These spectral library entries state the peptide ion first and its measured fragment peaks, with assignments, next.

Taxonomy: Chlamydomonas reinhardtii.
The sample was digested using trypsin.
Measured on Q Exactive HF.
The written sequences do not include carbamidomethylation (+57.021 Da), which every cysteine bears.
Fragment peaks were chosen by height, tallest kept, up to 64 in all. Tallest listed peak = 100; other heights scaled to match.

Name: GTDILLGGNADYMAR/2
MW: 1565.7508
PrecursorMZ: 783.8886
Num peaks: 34
129.102 1
147.112 2
166.061 1
175.119 3 y1
185.128 1
199.179 2
201.123 2
210.768 3
226.120 2
260.198 1
271.144 1
272.581 2
274.103 7 b3
301.588 2
305.414 2
327.201 3
335.019 3
342.166 4
359.192 6 a4
369.175 3 b4-H2O
387.188 6 b4
453.341 2
455.246 4
457.231 1
497.166 5
506.202 5
540.259 13 y4
644.344 6
897.390 19 y8
954.409 100 y9
1059.562 18
1067.496 69 y10
1081.415 19
1180.572 31 y11
Chance of being right: 90%